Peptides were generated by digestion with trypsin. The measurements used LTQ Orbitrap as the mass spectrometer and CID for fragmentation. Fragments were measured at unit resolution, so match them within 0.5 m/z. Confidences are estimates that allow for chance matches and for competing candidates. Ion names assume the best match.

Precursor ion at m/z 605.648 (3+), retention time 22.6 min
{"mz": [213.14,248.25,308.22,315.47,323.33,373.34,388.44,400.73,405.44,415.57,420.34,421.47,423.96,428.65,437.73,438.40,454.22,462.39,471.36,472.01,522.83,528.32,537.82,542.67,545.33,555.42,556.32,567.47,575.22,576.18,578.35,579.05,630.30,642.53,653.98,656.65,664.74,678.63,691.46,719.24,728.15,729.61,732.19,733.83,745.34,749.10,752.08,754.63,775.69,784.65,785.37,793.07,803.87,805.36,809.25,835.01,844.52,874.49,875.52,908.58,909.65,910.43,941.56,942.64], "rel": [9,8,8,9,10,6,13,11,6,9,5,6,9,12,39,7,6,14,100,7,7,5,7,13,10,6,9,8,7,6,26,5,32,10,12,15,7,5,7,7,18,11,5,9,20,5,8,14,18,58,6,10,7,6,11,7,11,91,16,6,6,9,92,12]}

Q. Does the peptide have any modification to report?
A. No modification to report.

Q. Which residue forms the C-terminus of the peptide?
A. Lysine (K)

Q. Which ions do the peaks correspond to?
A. y2 (248.25) | b3 (308.22) | b7 2+ (373.34) | b4 (405.44) | b8 2+ (437.73) | y9 2+ (471.36) | y5 (545.33) | b11-H2O 2+ (578.35) | b6 (630.30) | y6 (642.53) | b14 2+ (728.15) | y7 (729.61) | b7 (745.34) | y14 2+ (754.63) | b15 2+ (784.65) | y15 2+ (803.87) | b16 2+ (835.01) | y8 (844.52) | b8 (874.49) | b8 isotope (875.52) | y9 (941.56) | y9 isotope (942.64)

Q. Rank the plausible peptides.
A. AHVPPQDEPDSPALLTK
Conf.: 99%